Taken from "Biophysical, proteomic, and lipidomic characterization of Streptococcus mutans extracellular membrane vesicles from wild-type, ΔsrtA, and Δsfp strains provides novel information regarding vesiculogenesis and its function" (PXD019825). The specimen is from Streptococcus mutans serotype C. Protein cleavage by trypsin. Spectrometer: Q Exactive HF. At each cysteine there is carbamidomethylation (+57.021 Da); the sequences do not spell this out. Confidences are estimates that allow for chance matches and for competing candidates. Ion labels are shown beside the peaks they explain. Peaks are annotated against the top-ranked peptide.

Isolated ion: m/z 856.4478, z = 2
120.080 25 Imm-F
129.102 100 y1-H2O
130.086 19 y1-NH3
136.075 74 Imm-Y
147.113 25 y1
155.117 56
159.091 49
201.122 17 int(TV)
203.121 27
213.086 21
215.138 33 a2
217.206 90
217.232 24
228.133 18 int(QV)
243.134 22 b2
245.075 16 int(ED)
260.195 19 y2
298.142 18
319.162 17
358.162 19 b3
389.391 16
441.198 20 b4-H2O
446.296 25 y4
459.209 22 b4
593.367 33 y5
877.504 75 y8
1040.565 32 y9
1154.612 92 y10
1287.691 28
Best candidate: LEDTVNYGQVFSVLK
Confidence in the match: secure
Mods: none
Monoisotopic mass: 1710.8829 Da
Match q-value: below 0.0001
Protein match: 7,8-dihydroneopterin aldolase (folB, A0AAX1K401)
Neutral mass: 1710.881 Da
Order not shown by the fragments: L1-E2, G8-V10, S12-V13